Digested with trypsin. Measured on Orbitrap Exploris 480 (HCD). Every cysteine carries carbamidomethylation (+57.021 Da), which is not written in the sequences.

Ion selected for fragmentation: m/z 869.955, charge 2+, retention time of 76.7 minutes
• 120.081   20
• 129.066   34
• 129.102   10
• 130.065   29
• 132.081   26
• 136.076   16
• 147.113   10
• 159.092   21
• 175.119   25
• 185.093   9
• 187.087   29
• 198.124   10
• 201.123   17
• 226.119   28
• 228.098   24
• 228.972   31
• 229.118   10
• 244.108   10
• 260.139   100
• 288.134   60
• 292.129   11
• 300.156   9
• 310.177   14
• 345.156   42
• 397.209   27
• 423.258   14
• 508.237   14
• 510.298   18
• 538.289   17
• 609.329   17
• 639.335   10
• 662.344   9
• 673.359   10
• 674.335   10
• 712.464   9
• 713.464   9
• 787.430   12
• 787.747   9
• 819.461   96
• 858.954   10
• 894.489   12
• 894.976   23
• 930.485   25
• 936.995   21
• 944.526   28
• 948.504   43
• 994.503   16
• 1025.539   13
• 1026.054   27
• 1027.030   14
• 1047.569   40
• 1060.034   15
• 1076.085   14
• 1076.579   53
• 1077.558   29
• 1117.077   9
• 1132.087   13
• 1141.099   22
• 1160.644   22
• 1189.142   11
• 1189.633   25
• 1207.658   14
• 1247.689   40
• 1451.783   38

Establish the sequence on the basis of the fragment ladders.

From precursor m/z 869.955 and charge 2+, the neutral mass comes to 1737.895 Da.

y ladder, read from the C-terminal end, beginning with water plus a proton (19.018):
y1 147.113: +128.095 = K
y2 310.177: +163.064 = Y
y3 423.258: +113.081 = L/I
y4 538.289: +115.031 = D
y5 609.329: +71.040 = A
y7 819.461: +210.132 = a gap that may be L/I + P (this step gives no order)
y8 948.504: +129.043 = E
y9 1047.569: +99.065 = V
y10 1160.644: +113.075 = L/I
y11 1247.689: +87.045 = S
y13 1451.783: +204.094 = a gap that may be F + G (this step gives no order)
Intact peptide (MH+) less the final y ion: 287.12 = a gap that may be T + W (this step gives no order)

Reading from the N-terminal end, the b series starts at a proton (1.007):
b2 288.134: +287.127 = a gap that may be M + R, or T + W (this step gives no order)
b3 345.156: +57.022 = G

Joining the ladders at b 345.156 and y 1247.689: 147.07 = F

Combined: <287.127>GFSLVE<210.132>ADLYK. These steps give only the mass of each gap. L stands for leucine or isoleucine, which have the same mass.

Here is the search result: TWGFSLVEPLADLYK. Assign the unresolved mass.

TW weighs 287.127, for the gap of 287.127.
PL weighs 210.137, for the gap of 210.132.
Total: 1737.898 Da calculated, 1737.895 Da from the precursor.

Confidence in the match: secure, 99%
Fragment assignments: imm. F at 120.081, y1-H2O at 129.102, imm. Y at 136.076, y1 at 147.113, imm. W at 159.092, internal SL at 201.123, internal VE at 229.118, internal WG at 244.108, a2 at 260.139, b2 at 288.134, internal GFS at 292.129, internal LAD at 300.156, y2 at 310.177, b3 at 345.156, internal PLAD at 397.209, y3 at 423.258, y4 at 538.289, y5 at 609.329, internal PLADLY at 673.359, b6-H2O at 674.335, y7 at 819.461, y8-H2O at 930.485, y8 at 948.504, y9 at 1047.569, y10 at 1160.644, y11 at 1247.689, y13 at 1451.783